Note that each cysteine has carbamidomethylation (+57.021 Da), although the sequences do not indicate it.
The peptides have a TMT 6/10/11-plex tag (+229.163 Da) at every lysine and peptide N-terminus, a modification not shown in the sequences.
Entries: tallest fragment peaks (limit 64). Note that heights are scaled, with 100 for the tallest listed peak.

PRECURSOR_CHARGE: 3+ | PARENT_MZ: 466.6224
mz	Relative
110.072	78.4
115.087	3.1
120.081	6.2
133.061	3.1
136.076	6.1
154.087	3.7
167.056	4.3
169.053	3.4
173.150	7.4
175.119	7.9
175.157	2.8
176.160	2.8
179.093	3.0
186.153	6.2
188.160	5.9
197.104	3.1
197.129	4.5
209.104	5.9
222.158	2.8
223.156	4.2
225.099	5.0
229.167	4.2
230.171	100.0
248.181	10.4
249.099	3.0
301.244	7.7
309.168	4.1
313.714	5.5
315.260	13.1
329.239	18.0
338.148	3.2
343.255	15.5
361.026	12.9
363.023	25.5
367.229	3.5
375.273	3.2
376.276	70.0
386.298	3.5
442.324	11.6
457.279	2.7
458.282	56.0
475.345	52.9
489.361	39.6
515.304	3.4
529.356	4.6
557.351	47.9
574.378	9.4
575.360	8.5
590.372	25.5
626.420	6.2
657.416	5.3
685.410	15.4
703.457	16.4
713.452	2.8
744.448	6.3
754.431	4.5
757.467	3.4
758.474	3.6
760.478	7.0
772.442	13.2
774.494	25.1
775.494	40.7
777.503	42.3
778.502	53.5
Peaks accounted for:
* 376.276 = y1 +K
* 489.361 = y2 +L
* 626.420 = y3 +H
* 313.714 = y3^2+
* 713.452 = y4 +S
* 329.239 = b1 +V
* 442.324 = b2 +I
* 557.351 = b3 +N[Deamidated]
* 685.410 = b4 +Q
* 772.442 = b5 +S
* 754.431 = b5-H2O
* 301.244 = a1
* 529.356 = a3
* 657.416 = a4
* 744.448 = a5
* 110.072 = Imm-H
* 230.171 = intact tag
Ranked matches: {"VIN[Deamidated]QSHLK": "98%"}
Modified residues: deamidation on N3
Chemical formula: C57[13C]8H110N14[15N]2O17
Mass error: +0.7 ppm
Matched intensity: 45%
Cleavages seen: 7 of 7
Protein's organism: Mus musculus
Order not fixed by the main ion series: none

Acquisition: Sample from Mus musculus. The sample: strain: C57BL/6J; material: pancreatic islets.